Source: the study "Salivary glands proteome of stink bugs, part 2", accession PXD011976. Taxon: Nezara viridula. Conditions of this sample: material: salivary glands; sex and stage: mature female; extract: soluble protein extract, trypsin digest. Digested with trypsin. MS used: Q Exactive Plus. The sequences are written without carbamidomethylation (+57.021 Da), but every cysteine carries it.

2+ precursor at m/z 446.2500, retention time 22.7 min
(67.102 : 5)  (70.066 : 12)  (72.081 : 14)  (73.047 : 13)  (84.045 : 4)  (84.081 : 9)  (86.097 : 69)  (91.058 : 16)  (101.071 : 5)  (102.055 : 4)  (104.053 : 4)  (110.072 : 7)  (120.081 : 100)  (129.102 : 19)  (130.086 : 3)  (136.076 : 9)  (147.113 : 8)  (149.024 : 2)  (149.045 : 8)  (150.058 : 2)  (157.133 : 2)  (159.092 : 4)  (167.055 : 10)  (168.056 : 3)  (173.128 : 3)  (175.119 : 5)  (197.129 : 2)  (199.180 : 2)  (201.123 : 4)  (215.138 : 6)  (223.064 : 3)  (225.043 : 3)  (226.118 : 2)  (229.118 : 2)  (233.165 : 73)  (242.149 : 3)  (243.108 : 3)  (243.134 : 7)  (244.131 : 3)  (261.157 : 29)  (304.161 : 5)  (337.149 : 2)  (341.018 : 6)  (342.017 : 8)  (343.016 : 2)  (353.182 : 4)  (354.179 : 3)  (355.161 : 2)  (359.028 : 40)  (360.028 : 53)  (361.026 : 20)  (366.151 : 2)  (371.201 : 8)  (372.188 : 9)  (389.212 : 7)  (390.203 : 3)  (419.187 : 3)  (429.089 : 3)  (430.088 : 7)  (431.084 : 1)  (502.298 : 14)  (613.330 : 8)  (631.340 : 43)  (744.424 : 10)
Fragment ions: y1 +K 147.11, y3 +QN 389.21, y4 +I 502.30, y6 +LE 744.42, b2 +FL 261.16, b3 +E 390.20, b5 +IQ 631.34, y1-H2O 129.10, y1-NH3 130.09, y2-NH3 244.13, y3-H2O 371.20, b3-H2O 372.19, b5-H2O 613.33, a2 233.17, int. LE-CO 215.14, int. IQ 242.15, int. QN 243.11, int. LE 243.13, Imm-E-H2O 84.05, Imm-K-NH3 84.08, Imm-L/I 86.10, Imm-Q 101.07, Imm-E 102.06, Imm-F 120.08
Putative peptide: FLEIQNK (confidence 99%)
Formula: C41H66N10O12
Precursor error: -0.8 ppm
Intensity explained: 60%
Backbone bonds with an ion: 6 of 6
Source protein: Tr-type G domain-containing protein (NEZAVI_LOCUS1029, A0A9P0E0U1)
Residues: 93-99
Species: Nezara viridula
Stretches of unproven order: none